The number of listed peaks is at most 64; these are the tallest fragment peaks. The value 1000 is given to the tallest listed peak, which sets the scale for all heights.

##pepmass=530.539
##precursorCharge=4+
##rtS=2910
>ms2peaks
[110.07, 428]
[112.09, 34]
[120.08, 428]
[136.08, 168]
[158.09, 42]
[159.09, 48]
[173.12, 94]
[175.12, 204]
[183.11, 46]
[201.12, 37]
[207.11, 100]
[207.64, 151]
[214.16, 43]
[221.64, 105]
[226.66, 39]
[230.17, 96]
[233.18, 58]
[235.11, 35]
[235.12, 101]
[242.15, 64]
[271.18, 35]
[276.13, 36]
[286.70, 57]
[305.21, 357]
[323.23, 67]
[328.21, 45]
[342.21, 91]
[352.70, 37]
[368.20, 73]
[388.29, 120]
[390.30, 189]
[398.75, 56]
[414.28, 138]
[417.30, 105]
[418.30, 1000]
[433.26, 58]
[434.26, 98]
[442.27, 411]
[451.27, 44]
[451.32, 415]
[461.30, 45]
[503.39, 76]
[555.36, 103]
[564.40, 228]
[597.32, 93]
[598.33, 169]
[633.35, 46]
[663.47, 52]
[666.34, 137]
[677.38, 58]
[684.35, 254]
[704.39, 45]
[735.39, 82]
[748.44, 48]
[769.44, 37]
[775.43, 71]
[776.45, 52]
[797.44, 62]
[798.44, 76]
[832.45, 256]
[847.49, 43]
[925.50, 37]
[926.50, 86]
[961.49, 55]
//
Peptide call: (+304.21)-HLQLSFQEPHFYLR, very high
PTMs: a TMTpro tag on the N-terminus
Elemental formula: C94[13C]7H148N24[15N]2O24
Bond coverage: 10 of 13
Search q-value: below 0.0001
Protein match: Forkhead box protein K1 (FOXK1, P85037)
Taxon: Homo sapiens
Order not shown by the fragments: S5-Q7, Y12-L13
Fragment matches: 110.07 [imm H], 120.08 [imm F], 442.27 [b1], 305.21 [intact tag], 832.45 [y6], 175.12 [y1], 598.33 [y4], 136.08 [imm Y], 414.28 [a1], 221.64 [b1++], 555.36 [b2], 342.21 [b3++], 735.39 [y5], 368.20 [y5++], 433.26 [b5-H2O++], 398.75 [b4++], 961.49 [y7], 451.27 [y3], 158.09 [y1-NH3], 271.18 [y2-NH3], 112.09 [imm R-NH3]

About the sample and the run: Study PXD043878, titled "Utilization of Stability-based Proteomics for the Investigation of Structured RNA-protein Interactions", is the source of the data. The sample originates from Homo sapiens. Conditions of this sample: strain: LNCaP; material: nuclear lysate. The protein sample was treated with trypsin for digestion. The instrument was Orbitrap Exploris 480, and the fragmentation method was HCD.